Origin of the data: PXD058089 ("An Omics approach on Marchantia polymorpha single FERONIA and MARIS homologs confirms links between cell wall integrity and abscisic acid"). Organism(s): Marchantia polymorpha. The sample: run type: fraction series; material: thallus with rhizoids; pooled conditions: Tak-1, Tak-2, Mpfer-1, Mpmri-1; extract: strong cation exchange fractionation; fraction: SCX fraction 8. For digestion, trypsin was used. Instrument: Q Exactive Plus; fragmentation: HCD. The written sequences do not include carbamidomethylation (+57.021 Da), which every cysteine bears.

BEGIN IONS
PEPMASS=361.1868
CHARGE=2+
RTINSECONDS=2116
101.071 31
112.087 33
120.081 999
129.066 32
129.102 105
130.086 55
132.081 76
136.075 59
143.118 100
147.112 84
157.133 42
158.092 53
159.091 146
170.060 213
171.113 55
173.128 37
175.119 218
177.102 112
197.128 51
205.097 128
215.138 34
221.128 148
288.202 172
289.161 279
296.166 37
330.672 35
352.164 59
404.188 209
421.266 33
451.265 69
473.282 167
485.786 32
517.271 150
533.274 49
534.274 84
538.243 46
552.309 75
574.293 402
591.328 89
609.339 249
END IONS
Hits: {"FGLDGGR": 0.99}
PTMs: none
Chemical formula: C31H48N10O10
Calculated monoisotopic mass: 720.3555 Da
Precursor error: +4.9 ppm
Matched intensity: 54%
Cleavages seen: 5 of 6
Precursor neutral mass: 720.359 Da
Identified fragments: 112.087 is immonium R-NH3; 120.081 is immonium F; 143.118 is int GL-CO; 158.092 is y1-NH3; 171.113 is int GL; 175.119 is y1; 177.102 is a2; 205.097 is b2; 289.161 is y3; 404.188 is y4; 517.271 is y5; 574.293 is y6